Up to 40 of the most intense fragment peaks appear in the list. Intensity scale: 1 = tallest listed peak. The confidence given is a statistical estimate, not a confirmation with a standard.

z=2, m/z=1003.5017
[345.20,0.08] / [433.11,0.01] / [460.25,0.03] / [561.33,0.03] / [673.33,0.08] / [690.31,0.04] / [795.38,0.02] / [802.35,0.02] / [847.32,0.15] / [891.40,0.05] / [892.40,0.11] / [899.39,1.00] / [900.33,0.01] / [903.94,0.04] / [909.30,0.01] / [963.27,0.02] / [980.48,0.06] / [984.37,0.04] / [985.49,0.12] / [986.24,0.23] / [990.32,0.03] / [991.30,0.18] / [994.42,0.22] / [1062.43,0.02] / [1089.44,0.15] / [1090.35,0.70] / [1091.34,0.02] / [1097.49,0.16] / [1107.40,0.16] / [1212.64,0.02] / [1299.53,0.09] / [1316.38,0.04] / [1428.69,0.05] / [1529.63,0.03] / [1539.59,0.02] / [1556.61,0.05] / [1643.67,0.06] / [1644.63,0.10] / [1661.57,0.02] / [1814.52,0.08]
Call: QAIHQESDVVPENVDAVR (confident)
Mods: none
Formula: C84H136N26O31
Monoisotopic mass: 2004.9865 Da
Cleavages seen: 12 of 17
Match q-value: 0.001
Source protein: Glyceraldehyde-3-phosphate dehydrogenase (gap, Q9HSS7)
Order taken from the database: Q1-A2, N13-V14, A16-R18
Peaks accounted for: [(345.20, "y(3)"), (433.11, "b(4)-NH3"), (460.25, "y(4)"), (561.33, "b(5)-NH3"), (673.33, "y(6)"), (690.31, "b(6)-NH3"), (802.35, "y(7)"), (847.32, "y(15)++"), (891.40, "b(8)-H2O"), (892.40, "b(8)-NH3"), (899.39, "y(8)"), (900.33, "y(8) 13C"), (903.94, "y(16)++"), (909.30, "b(8)"), (990.32, "b(9)-H2O"), (991.30, "b(9)-NH3"), (994.42, "prec-H2O++"), (1089.44, "b(10)-H2O"), (1090.35, "b(10)-NH3"), (1091.34, "b(10)-NH3 13C"), (1097.49, "y(10)"), (1107.40, "b(10)"), (1212.64, "y(11)"), (1299.53, "y(12)"), (1316.38, "b(12)-NH3"), (1428.69, "y(13)"), (1529.63, "b(14)-NH3"), (1539.59, "y(14)-NH3"), (1556.61, "y(14)"), (1643.67, "b(15)-H2O"), (1644.63, "b(15)-NH3"), (1661.57, "b(15)")]

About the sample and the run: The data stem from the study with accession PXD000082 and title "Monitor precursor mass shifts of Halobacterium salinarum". Species listed for the study: Halobacterium salinarum and Homo sapiens. Sample conditions: strain: NRC-1; material: gas vesicle-depleted cell lysate; medium: complex Halobacterium medium with trace metals (CM+). The digest was prepared with trypsin. For these measurements the instrument was LTQ Orbitrap and fragmentation was done by CID. Fragment tolerance: 0.5 m/z.